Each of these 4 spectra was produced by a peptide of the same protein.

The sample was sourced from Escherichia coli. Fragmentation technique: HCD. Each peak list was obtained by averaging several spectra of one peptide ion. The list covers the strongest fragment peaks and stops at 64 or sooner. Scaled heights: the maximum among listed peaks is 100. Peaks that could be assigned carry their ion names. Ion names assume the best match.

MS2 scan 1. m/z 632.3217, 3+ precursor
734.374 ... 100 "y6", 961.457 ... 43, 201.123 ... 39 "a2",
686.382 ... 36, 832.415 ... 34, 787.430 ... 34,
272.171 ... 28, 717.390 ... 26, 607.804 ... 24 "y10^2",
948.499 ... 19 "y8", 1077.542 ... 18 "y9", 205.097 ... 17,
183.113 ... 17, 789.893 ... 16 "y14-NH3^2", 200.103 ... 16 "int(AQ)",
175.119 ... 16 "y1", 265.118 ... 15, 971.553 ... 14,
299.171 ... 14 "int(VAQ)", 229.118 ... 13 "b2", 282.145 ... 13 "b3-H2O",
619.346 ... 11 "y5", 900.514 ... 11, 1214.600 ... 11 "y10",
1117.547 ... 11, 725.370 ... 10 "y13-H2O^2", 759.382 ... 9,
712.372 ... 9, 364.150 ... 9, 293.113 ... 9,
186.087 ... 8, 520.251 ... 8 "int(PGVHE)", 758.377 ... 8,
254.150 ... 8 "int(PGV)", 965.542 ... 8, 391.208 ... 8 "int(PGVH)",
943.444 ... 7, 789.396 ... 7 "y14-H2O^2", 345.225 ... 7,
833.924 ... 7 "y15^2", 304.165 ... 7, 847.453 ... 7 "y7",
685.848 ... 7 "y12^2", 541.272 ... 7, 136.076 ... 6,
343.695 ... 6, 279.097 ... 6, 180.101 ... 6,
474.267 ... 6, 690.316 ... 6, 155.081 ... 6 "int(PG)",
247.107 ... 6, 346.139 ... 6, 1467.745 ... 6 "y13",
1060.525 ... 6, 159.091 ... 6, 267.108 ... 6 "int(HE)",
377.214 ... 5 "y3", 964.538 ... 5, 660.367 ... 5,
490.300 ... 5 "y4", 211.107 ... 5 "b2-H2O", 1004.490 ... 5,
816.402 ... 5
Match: EVAQPGVHETLDELTTR (confidence 99%)

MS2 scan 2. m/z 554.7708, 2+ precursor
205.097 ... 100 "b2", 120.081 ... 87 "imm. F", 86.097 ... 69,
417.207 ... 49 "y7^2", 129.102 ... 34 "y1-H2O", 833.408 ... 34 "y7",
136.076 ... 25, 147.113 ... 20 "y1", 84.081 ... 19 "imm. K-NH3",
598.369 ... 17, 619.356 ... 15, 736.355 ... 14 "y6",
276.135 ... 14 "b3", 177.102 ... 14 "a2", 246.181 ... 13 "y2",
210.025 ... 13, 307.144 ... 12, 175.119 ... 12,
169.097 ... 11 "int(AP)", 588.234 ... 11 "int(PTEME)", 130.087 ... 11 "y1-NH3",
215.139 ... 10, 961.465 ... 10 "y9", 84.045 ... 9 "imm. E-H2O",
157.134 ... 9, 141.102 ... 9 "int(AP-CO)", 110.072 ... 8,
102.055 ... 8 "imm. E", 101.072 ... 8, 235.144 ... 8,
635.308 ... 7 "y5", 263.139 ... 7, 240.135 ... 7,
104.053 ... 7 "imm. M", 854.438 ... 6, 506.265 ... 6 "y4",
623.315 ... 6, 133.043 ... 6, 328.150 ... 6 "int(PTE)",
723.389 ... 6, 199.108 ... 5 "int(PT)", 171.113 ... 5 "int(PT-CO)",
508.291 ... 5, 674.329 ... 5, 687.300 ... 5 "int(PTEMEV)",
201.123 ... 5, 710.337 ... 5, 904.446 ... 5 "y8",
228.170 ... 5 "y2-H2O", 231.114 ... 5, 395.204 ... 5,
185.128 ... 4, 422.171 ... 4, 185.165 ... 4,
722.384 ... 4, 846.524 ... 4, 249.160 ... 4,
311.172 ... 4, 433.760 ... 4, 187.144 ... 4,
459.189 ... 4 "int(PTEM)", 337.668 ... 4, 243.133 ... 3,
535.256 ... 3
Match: FGAPTEMEVK (confidence 99%)

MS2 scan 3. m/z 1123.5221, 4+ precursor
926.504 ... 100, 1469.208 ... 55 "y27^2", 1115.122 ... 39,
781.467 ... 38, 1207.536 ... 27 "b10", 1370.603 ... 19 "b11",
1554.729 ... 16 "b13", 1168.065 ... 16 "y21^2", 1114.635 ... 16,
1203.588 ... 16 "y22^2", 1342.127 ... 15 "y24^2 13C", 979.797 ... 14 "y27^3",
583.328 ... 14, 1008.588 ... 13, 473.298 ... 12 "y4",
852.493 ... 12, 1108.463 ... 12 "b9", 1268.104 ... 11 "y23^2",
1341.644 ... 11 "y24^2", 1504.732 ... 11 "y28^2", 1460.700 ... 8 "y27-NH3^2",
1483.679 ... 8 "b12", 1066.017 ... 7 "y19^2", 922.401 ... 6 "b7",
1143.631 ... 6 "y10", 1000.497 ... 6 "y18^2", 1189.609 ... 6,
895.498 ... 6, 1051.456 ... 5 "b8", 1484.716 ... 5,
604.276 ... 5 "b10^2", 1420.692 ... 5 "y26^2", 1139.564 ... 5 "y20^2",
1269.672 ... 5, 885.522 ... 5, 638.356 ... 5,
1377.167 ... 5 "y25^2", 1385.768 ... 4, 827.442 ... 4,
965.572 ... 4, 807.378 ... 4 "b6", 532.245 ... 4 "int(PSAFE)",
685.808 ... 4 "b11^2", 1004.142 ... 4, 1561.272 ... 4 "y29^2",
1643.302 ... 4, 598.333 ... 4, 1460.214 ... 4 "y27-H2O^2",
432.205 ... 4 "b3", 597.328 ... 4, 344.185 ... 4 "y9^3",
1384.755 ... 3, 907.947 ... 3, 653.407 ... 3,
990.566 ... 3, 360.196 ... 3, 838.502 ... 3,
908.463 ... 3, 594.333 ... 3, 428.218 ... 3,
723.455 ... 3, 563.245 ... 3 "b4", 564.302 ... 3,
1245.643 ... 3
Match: FFHMMLDEGVYLAPSAFEAGFMSVAHSMEDINNTIDAARR (confidence 99%)

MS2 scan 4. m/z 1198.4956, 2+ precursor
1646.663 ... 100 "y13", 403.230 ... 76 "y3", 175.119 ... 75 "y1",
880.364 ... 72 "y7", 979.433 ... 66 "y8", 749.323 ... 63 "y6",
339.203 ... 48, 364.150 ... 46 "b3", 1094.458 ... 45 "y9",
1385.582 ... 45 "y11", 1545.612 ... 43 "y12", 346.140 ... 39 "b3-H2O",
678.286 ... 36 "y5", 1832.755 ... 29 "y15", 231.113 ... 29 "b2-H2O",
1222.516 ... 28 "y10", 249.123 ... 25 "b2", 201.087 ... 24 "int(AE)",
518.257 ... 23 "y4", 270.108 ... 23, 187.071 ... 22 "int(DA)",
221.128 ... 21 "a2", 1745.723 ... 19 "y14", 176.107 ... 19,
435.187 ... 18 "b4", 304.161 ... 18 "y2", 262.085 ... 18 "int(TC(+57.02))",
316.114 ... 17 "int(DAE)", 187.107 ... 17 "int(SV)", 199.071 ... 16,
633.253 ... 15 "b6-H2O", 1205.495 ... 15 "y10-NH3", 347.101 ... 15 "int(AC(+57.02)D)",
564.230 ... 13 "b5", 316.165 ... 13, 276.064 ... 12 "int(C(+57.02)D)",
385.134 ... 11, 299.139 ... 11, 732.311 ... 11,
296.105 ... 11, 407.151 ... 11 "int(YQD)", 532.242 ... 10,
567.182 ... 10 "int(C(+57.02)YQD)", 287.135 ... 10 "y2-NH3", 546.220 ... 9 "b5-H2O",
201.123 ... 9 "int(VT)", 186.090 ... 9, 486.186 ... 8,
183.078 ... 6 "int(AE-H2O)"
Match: FTDAESVTC(+57.02)YQDVMAC(+57.02)DVER (confidence 99%)

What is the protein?
Glutamate-1-semialdehyde 2,1-aminomutase (hemL, P23893).

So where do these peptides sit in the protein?
FGAPTEMEVK (85-94), EVAQPGVHETLDELTTR (314-330), FTDAESVTCYQDVMACDVER (359-378), FFHMMLDEGVYLAPSAFEAGFMSVAHSMEDINNTIDAARR (382-421).

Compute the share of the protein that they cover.
87 of 426 residues covered (20%).